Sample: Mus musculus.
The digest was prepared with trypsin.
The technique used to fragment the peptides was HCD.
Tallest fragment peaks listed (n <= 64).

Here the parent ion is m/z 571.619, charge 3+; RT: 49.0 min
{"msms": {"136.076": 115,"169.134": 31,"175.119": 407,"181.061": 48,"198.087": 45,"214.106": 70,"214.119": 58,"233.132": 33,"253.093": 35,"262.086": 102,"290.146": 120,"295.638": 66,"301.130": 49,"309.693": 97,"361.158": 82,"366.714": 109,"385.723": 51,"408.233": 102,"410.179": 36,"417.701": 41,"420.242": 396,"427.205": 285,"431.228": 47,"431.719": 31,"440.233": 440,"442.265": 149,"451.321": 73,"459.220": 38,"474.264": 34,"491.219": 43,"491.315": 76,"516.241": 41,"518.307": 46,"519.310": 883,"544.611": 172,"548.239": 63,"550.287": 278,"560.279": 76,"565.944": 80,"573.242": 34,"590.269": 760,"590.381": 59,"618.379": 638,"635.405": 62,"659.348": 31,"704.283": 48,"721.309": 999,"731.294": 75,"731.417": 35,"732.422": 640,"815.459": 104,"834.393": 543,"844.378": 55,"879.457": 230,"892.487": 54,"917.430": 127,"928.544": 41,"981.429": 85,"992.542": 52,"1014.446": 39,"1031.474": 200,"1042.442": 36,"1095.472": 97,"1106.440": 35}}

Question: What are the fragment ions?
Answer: y1 +R = 175.119; y2 +D = 290.146; y3 +H = 427.205; y3^2 = 214.106; y4 +Y = 590.269; y4^2 = 295.638; y5 +M = 721.309; y5^2 = 361.158; y6 +L = 834.393; y6^2 = 417.701; y7 +M(ox) = 981.429; y7^2 = 491.219; y8 +N = 1095.472; y8^2 = 548.239; b1 +(tmtpro)-D = 420.242; b2 +V = 519.310; b3 +V = 618.379; b4 +N = 732.422; b5 +M(ox) = 879.457; b6 +L = 992.542; y3-NH3 = 410.179; y4-NH3 = 573.242; y5-NH3 = 704.283; y7-CH4SO = 917.430; y7-CH4SO^2 = 459.220; y8-CH4SO = 1031.474; y8-CH4SO^2 = 516.241; b5-CH4SO = 815.459; b6-CH4SO = 928.544; a2 = 491.315; a3 = 590.381; p-CH4SO^3 = 550.287; p-NH3^3 = 565.944; internal VN = 214.119; internal HD = 253.093; internal NM(ox) = 262.086; internal YH = 301.130; Y immonium = 136.076

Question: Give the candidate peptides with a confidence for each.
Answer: (tmtpro)-DVVNM(ox)LMYHDR [99%]

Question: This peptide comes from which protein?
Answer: Glycogen phosphorylase, brain form (Pygb, Q8CI94), residues 761 to 771.

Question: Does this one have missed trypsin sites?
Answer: Missed sites: 0.

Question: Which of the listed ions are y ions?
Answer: y1, y2, y3, y4, y5, y6, y7 and y8.